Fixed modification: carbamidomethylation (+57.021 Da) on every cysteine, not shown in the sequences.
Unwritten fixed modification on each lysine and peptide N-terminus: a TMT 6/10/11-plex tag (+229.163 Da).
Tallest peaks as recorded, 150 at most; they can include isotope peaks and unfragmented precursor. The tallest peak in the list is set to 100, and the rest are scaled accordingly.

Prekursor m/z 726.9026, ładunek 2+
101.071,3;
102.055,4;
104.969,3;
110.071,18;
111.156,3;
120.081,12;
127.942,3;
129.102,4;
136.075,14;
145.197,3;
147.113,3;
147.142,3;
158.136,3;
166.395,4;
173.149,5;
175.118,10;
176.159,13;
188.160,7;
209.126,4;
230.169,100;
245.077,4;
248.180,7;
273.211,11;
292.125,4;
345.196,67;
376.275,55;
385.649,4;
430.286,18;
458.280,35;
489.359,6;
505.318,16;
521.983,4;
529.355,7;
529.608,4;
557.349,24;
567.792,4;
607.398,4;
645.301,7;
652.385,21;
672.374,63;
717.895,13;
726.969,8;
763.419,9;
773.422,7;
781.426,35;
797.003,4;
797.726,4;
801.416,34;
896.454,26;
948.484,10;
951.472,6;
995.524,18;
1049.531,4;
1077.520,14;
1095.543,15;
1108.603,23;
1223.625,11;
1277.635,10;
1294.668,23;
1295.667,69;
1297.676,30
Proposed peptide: DLVDEFEK
Conf.: confident
Elemental formula: C60[13C]8H107N11[15N]2O21
Precursor error: -0.5 ppm
Matched intensity: 65%
Cleavages seen: 7 of 7
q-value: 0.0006
Fragment ions:
m/z 376.275: y1
m/z 505.318: y2
m/z 652.385: y3
m/z 781.426: y4
m/z 896.454: y5
m/z 995.524: y6
m/z 1108.603: y7
m/z 345.196: b1
m/z 458.280: b2
m/z 557.349: b3
m/z 672.374: b4
m/z 801.416: b5
m/z 948.484: b6
m/z 1077.520: b7
m/z 763.419: y4-18
m/z 430.286: a2
m/z 529.355: a3
m/z 773.422: a5
m/z 1049.531: a7
m/z 717.895: p-18^2+
m/z 245.077: internal DE
m/z 102.055: E immonium
m/z 120.081: F immonium
m/z 230.169: cleaved tag

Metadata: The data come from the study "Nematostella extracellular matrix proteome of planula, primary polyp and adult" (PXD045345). The sample material stems from Nematostella vectensis. Sample conditions: material: decellularized mesoglea (extracellular matrix). Proteins were proteolysed with trypsin. Analysis was carried out on Q Exactive.